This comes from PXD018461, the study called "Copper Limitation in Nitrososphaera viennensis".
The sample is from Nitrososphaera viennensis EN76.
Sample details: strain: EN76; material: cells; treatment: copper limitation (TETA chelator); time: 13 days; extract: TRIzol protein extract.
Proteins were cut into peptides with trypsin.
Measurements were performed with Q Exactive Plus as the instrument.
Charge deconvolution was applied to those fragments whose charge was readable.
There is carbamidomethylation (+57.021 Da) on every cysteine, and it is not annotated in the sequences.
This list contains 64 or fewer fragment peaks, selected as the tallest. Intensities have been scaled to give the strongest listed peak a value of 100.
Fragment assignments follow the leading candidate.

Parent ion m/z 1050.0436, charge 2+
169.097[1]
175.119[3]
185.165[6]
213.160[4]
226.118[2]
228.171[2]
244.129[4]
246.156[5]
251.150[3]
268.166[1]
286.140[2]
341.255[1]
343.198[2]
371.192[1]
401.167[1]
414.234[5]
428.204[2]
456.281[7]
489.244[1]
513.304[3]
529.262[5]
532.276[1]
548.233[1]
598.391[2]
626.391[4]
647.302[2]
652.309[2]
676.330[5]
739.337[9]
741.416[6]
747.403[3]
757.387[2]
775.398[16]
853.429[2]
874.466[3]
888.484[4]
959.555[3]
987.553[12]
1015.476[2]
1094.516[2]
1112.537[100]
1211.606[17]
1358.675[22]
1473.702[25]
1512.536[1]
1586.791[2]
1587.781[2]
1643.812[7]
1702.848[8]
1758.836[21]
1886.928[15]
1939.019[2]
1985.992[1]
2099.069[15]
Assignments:
175.12 y1
185.17 a2
213.16 b2
228.17 internal VK
244.13 internal KD
246.16 y2
286.14 internal DGL
341.26 b3
343.20 internal VKD
401.17 internal DGLD
414.23 internal KDGL
456.28 b4
489.24 y4
513.30 b5
598.39 a6
626.39 b6
652.31 y5
739.34 y6
741.42 b7
888.48 b8
959.56 a9
987.55 b9
1015.48 y8
1112.54 y9
1211.61 y10
1358.68 y11
1473.70 y12
1586.79 y13
1587.78 y13 isotope
1643.81 y14
1758.84 y15
1886.93 y16
1985.99 y17
2099.07 prec
Best hit: IVKDGLDFVPYLSYNEAR
Match probability: 0.99
PTMs: none | Share of listed intensity explained: 83% | Species: Nitrososphaera viennensis | Measured neutral mass: 2098.073 Da | Stretches of unproven order: Y11-L12, N15-E16